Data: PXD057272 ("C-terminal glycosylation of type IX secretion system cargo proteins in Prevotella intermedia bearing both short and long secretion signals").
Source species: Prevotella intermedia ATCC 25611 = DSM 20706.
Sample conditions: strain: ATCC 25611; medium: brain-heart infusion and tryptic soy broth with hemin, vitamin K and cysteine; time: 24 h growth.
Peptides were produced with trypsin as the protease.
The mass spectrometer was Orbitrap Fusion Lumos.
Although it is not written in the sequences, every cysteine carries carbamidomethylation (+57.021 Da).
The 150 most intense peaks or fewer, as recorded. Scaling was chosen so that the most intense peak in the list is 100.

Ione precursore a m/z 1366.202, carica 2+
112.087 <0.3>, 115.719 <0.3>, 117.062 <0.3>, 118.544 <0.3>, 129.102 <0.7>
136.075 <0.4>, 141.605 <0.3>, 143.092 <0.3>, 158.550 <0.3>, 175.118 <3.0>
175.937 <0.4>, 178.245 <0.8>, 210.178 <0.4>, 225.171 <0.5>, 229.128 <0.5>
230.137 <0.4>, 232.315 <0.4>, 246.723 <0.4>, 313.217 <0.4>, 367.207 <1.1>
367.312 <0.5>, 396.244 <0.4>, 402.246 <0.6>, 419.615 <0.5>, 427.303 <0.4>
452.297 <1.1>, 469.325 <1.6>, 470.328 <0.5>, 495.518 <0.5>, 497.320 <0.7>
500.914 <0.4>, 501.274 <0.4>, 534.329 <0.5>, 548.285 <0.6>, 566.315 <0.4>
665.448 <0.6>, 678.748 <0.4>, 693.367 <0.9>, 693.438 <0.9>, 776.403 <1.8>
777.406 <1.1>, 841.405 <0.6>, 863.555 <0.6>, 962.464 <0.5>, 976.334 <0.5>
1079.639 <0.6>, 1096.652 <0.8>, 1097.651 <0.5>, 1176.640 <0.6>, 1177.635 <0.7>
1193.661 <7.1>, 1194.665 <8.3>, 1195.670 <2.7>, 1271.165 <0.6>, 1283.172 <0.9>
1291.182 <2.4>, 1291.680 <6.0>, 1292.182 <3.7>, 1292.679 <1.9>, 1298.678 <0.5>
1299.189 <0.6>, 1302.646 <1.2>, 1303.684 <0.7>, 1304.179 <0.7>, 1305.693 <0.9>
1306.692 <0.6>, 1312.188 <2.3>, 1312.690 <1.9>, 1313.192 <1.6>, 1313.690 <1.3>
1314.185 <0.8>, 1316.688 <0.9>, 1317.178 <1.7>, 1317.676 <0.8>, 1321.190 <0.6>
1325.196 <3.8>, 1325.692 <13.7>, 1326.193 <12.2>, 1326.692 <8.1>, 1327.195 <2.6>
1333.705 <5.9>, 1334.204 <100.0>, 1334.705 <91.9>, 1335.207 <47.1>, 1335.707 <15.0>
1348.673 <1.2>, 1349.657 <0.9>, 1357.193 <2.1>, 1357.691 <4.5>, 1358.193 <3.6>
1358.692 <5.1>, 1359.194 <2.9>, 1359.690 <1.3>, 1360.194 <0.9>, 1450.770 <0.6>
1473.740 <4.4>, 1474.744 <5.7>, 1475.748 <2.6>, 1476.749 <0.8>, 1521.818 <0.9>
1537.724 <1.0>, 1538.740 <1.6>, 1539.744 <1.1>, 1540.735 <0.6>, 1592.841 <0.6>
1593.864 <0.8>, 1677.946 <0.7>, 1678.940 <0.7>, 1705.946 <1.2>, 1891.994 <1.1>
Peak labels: 175.118: y1 +R, 402.246: y4 +GVA, 693.367: y6 +QY, 1537.724: y15, 1079.639: b10, 1194.665: b11 +D, 1450.770: b14 +ANA, 1521.818: b15 +A, 1592.841: b16 +A, 1705.946: b17 +I, 1891.994: b19 +GE, 229.128: y2-NH3, 548.285: y5-NH3, 776.403: y7-CH4SO, 962.464: y9-CH4SO, 1473.740: y15-CH4SO, 367.207: b3-H2O, 1176.640: b11-H2O, 1177.635: b11-NH3, 1334.204: precursor-CH4SO(2+), 1357.193: precursor-H2O(2+), 1357.691: precursor-NH3(2+), 112.087: imm(R-NH3), 136.075: imm(Y), 777.406: y7-CH4SO M+1, 1195.670: b11 M+1, 1334.705: precursor-CH4SO(2+) M+1, 1335.207: precursor-CH4SO(2+) M+2, 1335.707: precursor-CH4SO(2+) M+3, 1358.193: precursor-NH3(2+) M+1, 1358.692: precursor-NH3(2+) M+2, 1359.194: precursor-NH3(2+) M+3, 1474.744: y15-CH4SO M+1, 1475.748: y15-CH4SO M+2, 1476.749: y15-CH4SO M+3, 1538.740: y15 M+1, 1539.744: y15 M+2, 1540.735: y15 M+3
Ranking:
1) RLDIPVGLTNDANAAAIGEM[Oxidation]QYGVAR [60%]